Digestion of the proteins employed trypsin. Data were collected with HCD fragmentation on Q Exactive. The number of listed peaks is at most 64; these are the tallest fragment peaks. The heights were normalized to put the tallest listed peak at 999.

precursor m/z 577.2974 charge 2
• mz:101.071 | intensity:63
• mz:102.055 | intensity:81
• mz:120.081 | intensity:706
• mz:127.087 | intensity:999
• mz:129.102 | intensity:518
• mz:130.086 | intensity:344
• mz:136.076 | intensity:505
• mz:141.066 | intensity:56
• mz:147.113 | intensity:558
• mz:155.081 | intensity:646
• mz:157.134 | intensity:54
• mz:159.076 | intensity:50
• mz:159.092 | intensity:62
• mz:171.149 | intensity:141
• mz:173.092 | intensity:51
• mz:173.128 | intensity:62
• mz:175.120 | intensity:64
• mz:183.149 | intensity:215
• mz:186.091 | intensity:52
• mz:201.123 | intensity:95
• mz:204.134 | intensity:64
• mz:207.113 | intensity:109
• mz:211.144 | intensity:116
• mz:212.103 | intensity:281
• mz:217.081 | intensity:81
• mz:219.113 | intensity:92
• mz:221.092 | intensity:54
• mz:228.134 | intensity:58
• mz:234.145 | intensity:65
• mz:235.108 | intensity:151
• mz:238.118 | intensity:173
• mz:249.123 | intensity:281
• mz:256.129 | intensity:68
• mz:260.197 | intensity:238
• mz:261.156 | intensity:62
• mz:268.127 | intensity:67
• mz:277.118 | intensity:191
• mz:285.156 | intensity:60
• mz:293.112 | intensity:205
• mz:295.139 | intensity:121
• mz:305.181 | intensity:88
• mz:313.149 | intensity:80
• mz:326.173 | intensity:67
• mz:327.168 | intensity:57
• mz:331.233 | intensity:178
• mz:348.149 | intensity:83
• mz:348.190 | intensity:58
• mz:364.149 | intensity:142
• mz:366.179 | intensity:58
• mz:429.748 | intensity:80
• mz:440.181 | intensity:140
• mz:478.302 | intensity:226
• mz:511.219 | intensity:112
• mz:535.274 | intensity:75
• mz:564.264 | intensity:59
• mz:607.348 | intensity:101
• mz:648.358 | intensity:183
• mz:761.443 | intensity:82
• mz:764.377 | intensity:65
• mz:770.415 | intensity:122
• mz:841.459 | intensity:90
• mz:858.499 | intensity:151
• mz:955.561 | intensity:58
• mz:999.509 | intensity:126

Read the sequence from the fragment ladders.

The precursor ion (m/z 577.2974, charge 2+) has a neutral mass of 1152.580 Da.

The y series goes from the C-terminus, and its starting value is water plus a proton (19.018):
y1 147.113: +128.095 = K
y2 260.197: +113.084 = L/I
y3 331.233: +71.036 = A
y4 478.302: +147.069 = F
y5 607.348: +129.046 = E
y? 999.509: +392.161 = a gap that this step does not resolve
Going from the last y ion to the whole peptide (MH+): 154.08 = tentatively G + P, order unknown

For the b series, read from the N-terminus and start from a proton (1.007):
b2 155.081: +154.074 = tentatively G + P, order unknown
b3 212.103: +57.022 = G
b4 313.149: +101.046 = T

b 313.149 plus y 607.348 differs from the neutral mass plus two protons by 234.10 = tentatively A + Y, or F + S, or H + P, order unknown

These steps get as far as (154.074 Da)GT(234.10 Da)EFALK, leaving the gaps open. L is written for L/I.

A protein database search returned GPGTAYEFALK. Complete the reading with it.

Gap 154.074 -> GP (154.074)
Gap 234.10 -> AY (234.100)
The whole peptide comes to 1152.582 Da, against 1152.580 measured.

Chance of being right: 0.99
Peak assignments: y1 = 147.113; y2 = 260.197; y3 = 331.233; y4 = 478.302; y5 = 607.348; y9 = 999.509; b2 = 155.081; b3 = 212.103; b4 = 313.149; y1-H2O = 129.102; y1-NH3 = 130.086; b4-H2O = 295.139; b5-H2O = 366.179; a2 = 127.087; a4 = 285.156; internal-GT-H2O = 141.066; internal-GT = 159.076; internal-TA = 173.092; internal-AY-CO = 207.113; internal-FA = 219.113; internal-AY = 235.108; internal-PGT-H2O = 238.118; internal-EF-CO = 249.123; internal-PGT = 256.129; internal-EF = 277.118; internal-YE = 293.112; internal-PGTA = 327.168; internal-AYE = 364.149; internal-YEF = 440.181; internal-AYEF = 511.219; imm. E = 102.055; imm. F = 120.081; imm. Y = 136.076
Apparently also in the isolation window: VVPPILTETGK (2+, m/z 577.34): y2 = 204.134; y3 = 305.181; y5 = 535.274; y6 = 648.358; y7 = 761.443